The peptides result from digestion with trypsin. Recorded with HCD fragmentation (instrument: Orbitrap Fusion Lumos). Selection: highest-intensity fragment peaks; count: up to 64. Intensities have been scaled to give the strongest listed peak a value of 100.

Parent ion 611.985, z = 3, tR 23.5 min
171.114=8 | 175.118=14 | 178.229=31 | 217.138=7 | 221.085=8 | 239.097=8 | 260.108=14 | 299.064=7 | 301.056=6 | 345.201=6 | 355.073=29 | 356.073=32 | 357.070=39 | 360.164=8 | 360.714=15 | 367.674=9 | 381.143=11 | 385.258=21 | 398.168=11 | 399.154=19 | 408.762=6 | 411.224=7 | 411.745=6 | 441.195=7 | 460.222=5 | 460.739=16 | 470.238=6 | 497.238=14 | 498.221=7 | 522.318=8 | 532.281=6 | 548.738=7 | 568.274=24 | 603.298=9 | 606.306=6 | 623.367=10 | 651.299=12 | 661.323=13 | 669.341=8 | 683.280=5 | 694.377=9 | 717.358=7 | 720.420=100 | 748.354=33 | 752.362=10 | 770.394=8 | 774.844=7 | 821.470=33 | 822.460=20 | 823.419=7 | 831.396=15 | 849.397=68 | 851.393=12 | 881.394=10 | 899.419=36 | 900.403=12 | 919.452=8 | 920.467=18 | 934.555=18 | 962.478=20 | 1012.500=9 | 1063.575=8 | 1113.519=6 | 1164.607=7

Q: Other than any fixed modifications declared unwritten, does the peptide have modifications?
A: Yes. Mods: cyclisation to pyroglutamate on the N-terminus.

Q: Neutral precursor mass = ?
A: 1832.933 Da, where the mass equals 3 times (m/z − 1.00728).

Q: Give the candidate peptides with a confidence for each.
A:
1. (pyro)-QATDVATTELTPTHPIR: 99%

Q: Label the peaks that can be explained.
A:
720.420 y6
821.470 y7
385.258 y3
399.154 b4
934.555 y8
360.714 y6²⁺
175.118 y1
900.403 b9
381.143 b4-H2O
623.367 y5
522.318 y4
498.221 b5
606.306 prec-NH3³⁺

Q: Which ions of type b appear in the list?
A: b4, b5 and b9.

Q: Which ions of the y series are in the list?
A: y1, y3, y4, y5, y6, y7 and y8.